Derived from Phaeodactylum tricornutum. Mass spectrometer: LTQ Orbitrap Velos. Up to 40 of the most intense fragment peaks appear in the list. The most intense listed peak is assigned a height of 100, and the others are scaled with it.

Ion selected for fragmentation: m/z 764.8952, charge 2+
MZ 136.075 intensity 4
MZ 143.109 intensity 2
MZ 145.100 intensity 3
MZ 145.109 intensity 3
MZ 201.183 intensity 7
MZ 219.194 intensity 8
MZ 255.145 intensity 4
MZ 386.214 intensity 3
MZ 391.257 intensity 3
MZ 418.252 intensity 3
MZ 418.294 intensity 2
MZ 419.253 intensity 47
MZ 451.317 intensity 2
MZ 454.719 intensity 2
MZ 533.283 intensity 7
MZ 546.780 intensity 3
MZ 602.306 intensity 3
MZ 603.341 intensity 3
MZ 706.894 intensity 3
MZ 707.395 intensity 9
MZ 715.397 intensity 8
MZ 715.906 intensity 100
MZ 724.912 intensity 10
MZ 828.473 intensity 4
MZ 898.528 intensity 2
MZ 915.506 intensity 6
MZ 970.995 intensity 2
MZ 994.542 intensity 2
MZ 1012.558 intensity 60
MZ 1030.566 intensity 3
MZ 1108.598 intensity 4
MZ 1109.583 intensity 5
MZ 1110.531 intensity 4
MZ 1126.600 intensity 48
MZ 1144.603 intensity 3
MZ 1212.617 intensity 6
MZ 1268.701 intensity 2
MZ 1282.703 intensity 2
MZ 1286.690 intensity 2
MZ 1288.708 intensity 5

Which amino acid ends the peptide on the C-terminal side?
Residue: arginine (R).

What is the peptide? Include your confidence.
(itraq8)-NPSIIS(ph)FGGPR
Certainty: firm

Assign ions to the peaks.
255.145 y2-NH3, 386.214 y4, 391.257 a1, 419.253 b1, 454.719 y8-H2O^2, 533.283 y5, 602.306 y6-H3PO4, 603.341 b3, 715.906 prec-H3PO4^2, 828.473 y8-H3PO4, 898.528 b6-H3PO4, 915.506 y9-H3PO4, 1012.558 y10-H3PO4, 1110.531 y10